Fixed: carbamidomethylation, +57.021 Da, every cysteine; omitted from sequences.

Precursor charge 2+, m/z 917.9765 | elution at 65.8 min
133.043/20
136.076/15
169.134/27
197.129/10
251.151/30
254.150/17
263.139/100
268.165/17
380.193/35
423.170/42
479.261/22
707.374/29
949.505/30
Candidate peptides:
1. IHEVLDLEPLGPVCPF 90%
Elemental formula: C85H131N19O24S
Mass error: +2.7 ppm
Explained intensity: 96%
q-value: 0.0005
Source protein: Decorin (DCN, O46542)
Organism: Equus caballus
Measured neutral mass: 1833.938 Da
Termini: one end was not made by the enzyme
Stretches of unproven order: I1-H2, L5-D6, L7-E8, P9-V13, P15-F16
Peak annotations:
y2	263.139
y3	423.170
b3	380.193
b8	949.505
b2	251.151
b6	707.374
int. PV-CO	169.134
b4	479.261
imm(C(cam))	133.043
int. GPV	254.150
int. PLG	268.165
int. PV	197.129

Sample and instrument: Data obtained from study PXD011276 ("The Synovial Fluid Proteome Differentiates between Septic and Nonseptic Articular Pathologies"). The sample derives from Equus caballus. Recorded for this sample: material: synovial fluid; health: healthy; collection: post mortem, abattoir; extract: ProteoMiner low-abundance protein enrichment, on-bead tryptic digest. The protease used was trypsin. Mass spectrometer: Q Exactive.